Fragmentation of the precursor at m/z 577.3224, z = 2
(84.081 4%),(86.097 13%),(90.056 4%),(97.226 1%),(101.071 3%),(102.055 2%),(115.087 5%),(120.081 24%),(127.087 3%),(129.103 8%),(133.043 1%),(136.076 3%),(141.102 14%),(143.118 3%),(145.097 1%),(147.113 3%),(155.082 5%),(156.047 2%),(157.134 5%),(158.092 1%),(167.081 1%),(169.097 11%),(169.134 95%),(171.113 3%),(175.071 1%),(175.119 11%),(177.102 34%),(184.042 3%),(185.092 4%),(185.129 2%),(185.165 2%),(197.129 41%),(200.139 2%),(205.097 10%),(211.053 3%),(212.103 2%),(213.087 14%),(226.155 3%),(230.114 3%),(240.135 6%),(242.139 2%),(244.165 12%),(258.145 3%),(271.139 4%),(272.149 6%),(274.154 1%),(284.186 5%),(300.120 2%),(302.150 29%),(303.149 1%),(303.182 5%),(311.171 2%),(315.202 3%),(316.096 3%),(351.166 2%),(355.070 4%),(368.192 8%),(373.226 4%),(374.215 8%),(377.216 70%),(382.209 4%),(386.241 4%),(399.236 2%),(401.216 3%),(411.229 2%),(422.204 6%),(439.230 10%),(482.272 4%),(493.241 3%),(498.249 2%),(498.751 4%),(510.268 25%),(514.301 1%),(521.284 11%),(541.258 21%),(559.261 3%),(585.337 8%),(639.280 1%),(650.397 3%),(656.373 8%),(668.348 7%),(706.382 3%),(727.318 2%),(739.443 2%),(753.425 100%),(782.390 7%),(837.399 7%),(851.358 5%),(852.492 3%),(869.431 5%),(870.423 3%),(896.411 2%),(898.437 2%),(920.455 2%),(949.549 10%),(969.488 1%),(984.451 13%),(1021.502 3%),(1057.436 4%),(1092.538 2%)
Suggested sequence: GFPVPAAQAAPK
Match confidence: 99%
Other candidates: -
Molecular formula: C54H84N14O14
Share of listed intensity explained: 47%
Bond coverage: 10 of 11
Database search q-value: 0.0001
Peak identities: {"753.425": "y(8)+", "377.216": "y(8)++", "177.102": "a(2)+", "302.150": "b(3)+", "510.268": "int(PAAQAA)", "120.081": "F immonium", "244.165": "y(2)+", "949.549": "y(10)+", "205.097": "b(2)+", "439.230": "int(PAAQA)", "129.103": "y(1)-H2O+", "585.337": "y(6)+", "368.192": "int(PAAQ)", "656.373": "y(7)+", "240.135": "int(PAA)", "386.241": "y(4)+", "373.226": "a(4)+", "271.139": "int(AAQ)", "84.081": "K-NH3 immonium", "852.492": "y(9)+", "315.202": "y(3)+", "147.113": "y(1)+", "101.071": "Q immonium", "401.216": "b(4)+", "226.155": "y(2)-H2O+", "274.154": "a(3)+", "514.301": "y(5)+"}

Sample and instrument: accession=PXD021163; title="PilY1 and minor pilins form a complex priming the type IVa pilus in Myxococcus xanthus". The sample was obtained from Myxococcus xanthus DK 1622. Protease: trypsin. Instrument: Q Exactive.